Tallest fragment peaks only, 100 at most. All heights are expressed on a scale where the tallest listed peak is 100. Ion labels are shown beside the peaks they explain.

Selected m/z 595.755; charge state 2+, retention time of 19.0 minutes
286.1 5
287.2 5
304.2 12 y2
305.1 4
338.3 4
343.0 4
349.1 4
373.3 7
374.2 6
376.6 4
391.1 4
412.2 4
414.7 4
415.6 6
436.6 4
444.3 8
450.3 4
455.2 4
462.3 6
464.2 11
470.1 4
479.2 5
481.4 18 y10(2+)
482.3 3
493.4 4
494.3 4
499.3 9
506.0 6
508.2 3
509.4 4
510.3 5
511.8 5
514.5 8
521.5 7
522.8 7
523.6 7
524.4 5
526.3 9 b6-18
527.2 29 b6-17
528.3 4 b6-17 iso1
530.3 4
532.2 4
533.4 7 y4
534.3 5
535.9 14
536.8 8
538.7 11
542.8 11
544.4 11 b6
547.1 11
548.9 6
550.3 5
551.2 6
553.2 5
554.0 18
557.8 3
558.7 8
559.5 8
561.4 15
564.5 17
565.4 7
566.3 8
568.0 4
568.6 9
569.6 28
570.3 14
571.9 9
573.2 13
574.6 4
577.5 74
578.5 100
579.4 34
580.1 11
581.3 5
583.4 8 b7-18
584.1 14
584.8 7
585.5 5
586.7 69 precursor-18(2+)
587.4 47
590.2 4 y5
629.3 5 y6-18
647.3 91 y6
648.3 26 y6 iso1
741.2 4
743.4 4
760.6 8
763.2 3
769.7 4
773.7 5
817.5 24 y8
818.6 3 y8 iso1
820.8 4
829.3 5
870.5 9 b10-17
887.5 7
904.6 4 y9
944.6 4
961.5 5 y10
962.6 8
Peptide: DNGSGLGGNDER (prob. 0.99)
Modifications: none | Formula: C44H71N17O22 | Calculated mass: 1189.4960 Da | Matched intensity: 30% | Bonds covered: 7 of 11 | Measured neutral mass: 1189.495 Da | Order not fixed by the main ion series: D1-N2, G5-L6, N9-D10, E11-R12

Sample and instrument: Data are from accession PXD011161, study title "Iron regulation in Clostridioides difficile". Organism of origin: Clostridioides difficile 050-P50-2011. Experimental condition: material: cells (cytoplasmic proteome); genotype: wild type; treatment: high iron; dose: 15 µM iron; time: exponential growth phase; medium: Clostridium difficile minimal medium (CDMM). Digested with trypsin. Instrument: LTQ Orbitrap Elite (fragmentation by CID). Fragment tolerance: 0.5 m/z.